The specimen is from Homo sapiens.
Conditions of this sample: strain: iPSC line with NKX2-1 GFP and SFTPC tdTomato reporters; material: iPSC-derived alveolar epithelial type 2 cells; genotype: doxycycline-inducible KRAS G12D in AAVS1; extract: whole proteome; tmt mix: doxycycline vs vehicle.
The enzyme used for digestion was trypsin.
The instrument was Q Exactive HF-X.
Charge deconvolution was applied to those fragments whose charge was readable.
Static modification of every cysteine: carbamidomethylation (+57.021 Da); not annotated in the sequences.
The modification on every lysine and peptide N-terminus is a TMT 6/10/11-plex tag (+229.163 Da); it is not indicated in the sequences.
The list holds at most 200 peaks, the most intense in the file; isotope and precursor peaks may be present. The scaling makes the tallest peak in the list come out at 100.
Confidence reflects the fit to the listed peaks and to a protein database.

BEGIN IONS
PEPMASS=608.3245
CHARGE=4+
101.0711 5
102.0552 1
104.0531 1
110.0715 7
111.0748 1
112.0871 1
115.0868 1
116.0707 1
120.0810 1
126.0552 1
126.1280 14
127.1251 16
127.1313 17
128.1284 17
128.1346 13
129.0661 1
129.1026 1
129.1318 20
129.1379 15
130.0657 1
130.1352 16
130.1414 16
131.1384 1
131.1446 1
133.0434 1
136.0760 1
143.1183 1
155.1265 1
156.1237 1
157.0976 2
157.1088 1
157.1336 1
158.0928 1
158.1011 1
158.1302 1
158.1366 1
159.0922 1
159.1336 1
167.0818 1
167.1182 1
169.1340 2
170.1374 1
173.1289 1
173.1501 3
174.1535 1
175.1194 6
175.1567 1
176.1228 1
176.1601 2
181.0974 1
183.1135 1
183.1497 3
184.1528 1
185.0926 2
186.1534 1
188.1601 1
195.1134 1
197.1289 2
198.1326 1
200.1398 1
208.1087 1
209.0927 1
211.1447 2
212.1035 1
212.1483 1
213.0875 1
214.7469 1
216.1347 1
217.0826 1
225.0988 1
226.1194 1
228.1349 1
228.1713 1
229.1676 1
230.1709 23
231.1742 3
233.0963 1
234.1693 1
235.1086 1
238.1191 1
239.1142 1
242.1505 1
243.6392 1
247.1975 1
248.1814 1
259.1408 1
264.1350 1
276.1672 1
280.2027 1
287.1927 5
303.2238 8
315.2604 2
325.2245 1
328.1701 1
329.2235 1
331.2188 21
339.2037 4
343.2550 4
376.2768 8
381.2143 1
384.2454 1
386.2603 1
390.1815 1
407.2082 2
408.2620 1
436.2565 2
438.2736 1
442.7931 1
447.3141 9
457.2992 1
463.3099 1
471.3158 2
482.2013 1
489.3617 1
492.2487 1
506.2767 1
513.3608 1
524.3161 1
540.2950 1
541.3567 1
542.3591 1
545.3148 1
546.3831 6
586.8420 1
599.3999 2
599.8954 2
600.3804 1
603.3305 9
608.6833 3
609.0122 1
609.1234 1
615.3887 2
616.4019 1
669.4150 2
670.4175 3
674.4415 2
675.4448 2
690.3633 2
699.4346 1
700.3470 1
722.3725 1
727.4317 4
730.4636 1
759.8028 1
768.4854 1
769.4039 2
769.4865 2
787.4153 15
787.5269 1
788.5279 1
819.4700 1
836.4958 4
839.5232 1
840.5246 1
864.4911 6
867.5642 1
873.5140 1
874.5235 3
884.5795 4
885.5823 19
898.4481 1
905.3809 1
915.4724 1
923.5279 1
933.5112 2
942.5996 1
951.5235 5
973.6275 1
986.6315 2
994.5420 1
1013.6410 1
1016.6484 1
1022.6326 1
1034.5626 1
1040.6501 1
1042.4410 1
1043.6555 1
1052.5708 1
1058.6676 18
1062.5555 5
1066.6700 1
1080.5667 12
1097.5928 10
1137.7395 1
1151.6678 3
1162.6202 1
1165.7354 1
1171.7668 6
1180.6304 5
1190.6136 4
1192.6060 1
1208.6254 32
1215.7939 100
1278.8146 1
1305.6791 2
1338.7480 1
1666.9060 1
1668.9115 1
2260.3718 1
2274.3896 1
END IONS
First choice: LQQQHSEQPPLQPSPVMTR 99%
Elemental formula: C102[13C]4H173N30[15N]O32S | Calculated monoisotopic mass: 2429.2688 Da | Explained intensity: 51% | Bond coverage: 16 of 18 | Precursor neutral mass: 2429.269 Da | Order not shown by the fragments: P10-L11
Peak assignments: [(101.0711, "Q immonium"), (102.0552, "E immonium"), (104.0531, "M immonium"), (110.0715, "H immonium"), (111.0748, "H immonium M+1"), (112.0871, "R-NH3 immonium"), (126.1280, "tag reporter"), (127.1251, "tag reporter"), (127.1313, "tag reporter"), (128.1284, "tag reporter"), (128.1346, "tag reporter"), (129.1318, "tag reporter"), (129.1379, "tag reporter"), (130.1352, "tag reporter"), (130.1414, "tag reporter"), (131.1384, "tag reporter"), (131.1446, "tag reporter"), (157.1088, "y1-H2O"), (158.0928, "y1-NH3"), (175.1194, "y1"), (176.1228, "y1 M+1"), (230.1709, "intact tag"), (231.1742, "intact tag M+1"), (259.1408, "y2-NH3"), (276.1672, "y2"), (315.2604, "a1"), (328.1701, "int(PVM)"), (339.2037, "int(PLQ)"), (343.2550, "b1"), (381.2143, "int(PSPV)"), (390.1815, "y3-NH3"), (407.2082, "y3"), (436.2565, "int(QPPL)"), (471.3158, "b2"), (482.2013, "int(QHSE)"), (506.2767, "y4"), (603.3305, "y5"), (690.3633, "y6"), (699.4346, "a4"), (727.4317, "b4"), (769.4039, "y7-H2O"), (787.4153, "y7"), (836.4958, "a5"), (864.4911, "b5"), (898.4481, "y8-NH3"), (915.4724, "y8"), (923.5279, "a6"), (933.5112, "b6-H2O"), (951.5235, "b6"), (1052.5708, "a7"), (1062.5555, "b7-H2O"), (1080.5667, "b7"), (1180.6304, "a8"), (1190.6136, "b8-H2O"), (1208.6254, "b8"), (1305.6791, "b9")]